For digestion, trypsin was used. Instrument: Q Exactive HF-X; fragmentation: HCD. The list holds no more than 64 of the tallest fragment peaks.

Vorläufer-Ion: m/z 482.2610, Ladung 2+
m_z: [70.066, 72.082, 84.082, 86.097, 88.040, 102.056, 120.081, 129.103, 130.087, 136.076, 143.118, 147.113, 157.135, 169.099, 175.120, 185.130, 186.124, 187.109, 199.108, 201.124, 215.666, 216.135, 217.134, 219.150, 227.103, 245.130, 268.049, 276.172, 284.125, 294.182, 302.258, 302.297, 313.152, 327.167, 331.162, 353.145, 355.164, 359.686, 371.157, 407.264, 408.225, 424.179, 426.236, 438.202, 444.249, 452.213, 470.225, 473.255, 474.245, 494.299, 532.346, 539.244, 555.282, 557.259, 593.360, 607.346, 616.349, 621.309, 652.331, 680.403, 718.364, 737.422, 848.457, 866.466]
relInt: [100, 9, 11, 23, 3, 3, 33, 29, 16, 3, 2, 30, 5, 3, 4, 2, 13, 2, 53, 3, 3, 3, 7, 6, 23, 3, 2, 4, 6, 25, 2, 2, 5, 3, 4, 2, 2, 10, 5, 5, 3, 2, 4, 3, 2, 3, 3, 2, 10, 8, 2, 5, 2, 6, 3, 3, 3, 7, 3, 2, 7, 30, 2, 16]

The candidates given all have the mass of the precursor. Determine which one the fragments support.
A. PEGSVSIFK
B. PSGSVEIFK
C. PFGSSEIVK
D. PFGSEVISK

Candidate A, PEGSVSIFK. Matched ions (b and y): 12 for A, 5 for B, 3 for C and 3 for D.

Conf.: very strong
Assignments: 70.066 imm. P, 199.108 a2, 120.081 imm. F, 737.422 y7, 147.113 y1, 129.103 y1-H2O, 294.182 y2, 227.103 b2, 86.097 imm. L/I, 866.466 y8, 130.087 y1-NH3, 84.082 imm. K-NH3, 72.082 imm. V, 494.299 y4, 557.259 b6, 284.125 b3, 407.264 y3, 539.244 b6-H2O, 371.157 b4, 276.172 y2-H2O, 331.162 int GSVS, 102.056 imm. E, 452.213 b5-H2O, 652.331 b7-H2O, 470.225 b5, 169.099 int SV-H2O, 201.124 int SI, 187.109 int SV, 353.145 b4-H2O, 848.457 y8-H2O, 680.403 y6, 473.255 p-H2O++